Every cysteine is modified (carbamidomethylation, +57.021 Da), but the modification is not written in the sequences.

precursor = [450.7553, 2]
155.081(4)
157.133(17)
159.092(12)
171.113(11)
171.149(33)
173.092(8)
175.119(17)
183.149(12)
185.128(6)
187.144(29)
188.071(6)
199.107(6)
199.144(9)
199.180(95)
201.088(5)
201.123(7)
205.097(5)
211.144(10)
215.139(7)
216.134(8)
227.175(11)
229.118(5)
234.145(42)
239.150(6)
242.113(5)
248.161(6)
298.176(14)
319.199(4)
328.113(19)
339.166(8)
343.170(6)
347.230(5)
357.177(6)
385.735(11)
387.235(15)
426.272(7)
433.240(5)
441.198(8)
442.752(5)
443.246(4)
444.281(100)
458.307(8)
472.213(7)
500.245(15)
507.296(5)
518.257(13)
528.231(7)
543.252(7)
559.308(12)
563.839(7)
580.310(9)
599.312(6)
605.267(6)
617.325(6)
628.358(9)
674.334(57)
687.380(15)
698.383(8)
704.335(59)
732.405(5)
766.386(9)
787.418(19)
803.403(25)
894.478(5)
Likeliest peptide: LIDDPLSK, probability 99%
Formula: C40H69N9O14
Theoretical neutral mass: 899.4964 Da
Cleavages seen: 6 of 7
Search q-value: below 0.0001
Species: Ruegeria pomeroyi
Annotated peaks:
- 199.180: a2
- 216.134: y2-H2O
- 227.175: b2
- 234.145: y2
- 298.176: internal-PLS
- 328.113: internal-DDP
- 347.230: y3
- 426.272: y4-H2O
- 441.198: internal-IDDP
- 444.281: y4
- 559.308: y5
- 674.334: y6
- 787.418: y7
Further peaks fit a co-eluting peptide: VVVREDW, 2+, precursor 451.74. Ions: b2 199.144, y1 205.097, y4 605.267, b6 698.383, y5 704.335, y6 803.403

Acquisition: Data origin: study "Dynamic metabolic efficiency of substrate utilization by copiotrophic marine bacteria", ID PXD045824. Species in the dataset: Alteromonas macleodii and Ruegeria pomeroyi DSS-3. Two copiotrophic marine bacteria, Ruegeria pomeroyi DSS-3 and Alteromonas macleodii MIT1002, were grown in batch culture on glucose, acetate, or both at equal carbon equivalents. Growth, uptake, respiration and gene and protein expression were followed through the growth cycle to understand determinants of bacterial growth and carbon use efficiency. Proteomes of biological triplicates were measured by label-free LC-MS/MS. Conditions of this sample: strain: DSS-3; material: cells; medium: acetate. The protein sample was treated with trypsin for digestion. The instrument in this experiment was Orbitrap Fusion.